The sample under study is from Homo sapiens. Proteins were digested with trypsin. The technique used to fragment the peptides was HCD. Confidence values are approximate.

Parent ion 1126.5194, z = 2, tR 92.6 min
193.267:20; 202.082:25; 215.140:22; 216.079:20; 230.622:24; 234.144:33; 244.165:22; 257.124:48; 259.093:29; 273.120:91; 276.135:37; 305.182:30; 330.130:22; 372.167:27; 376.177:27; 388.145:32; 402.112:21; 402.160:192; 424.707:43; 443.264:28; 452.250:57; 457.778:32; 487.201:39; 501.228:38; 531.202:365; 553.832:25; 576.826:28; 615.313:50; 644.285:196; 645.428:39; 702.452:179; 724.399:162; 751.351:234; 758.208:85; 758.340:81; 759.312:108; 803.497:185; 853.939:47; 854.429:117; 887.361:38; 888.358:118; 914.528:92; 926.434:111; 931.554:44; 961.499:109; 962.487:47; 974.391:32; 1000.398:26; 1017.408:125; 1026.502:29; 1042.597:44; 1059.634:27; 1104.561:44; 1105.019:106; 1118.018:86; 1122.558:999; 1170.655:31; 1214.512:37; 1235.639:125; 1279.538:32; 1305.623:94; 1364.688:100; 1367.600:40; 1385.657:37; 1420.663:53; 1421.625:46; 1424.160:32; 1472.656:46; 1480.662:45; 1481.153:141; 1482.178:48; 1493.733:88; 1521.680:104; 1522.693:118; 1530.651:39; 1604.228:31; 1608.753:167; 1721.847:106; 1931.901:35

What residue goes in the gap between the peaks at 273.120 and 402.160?
The gap is 129.040, which matches glutamate (E), residue mass 129.043.

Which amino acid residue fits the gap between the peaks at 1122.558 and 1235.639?
The gap comes to 113.081. The residue that fits is leucine or isoleucine (L/I), residue mass 113.084.

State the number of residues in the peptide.
Residue count: 20.

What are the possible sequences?
- [+43.0058]-SAAEELDEEIPVSSHYFASK | high

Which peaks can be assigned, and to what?
- y(10), 1122.558
- b(5), 531.202
- b(6), 644.285
- b(4), 402.160
- y(14), 1608.753
- y(11), 1235.639
- b(9), 1017.408
- b(8), 888.358
- y(8), 926.434
- b(7), 759.312
- y(15), 1721.847
- y(12), 1364.688
- b(3), 273.120
- y(13), 1493.733
- p-NH3^2+, 1118.018
- y(4), 452.250
- y(5), 615.313
- y(10)-H2O, 1104.561
- int EELD, 487.201
- y(2), 234.144
- y(3), 305.182
- int EE, 259.093
- b(2), 202.082
- int AEE, 330.130

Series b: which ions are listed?
b2, b3, b4, b5, b6, b7, b8 and b9.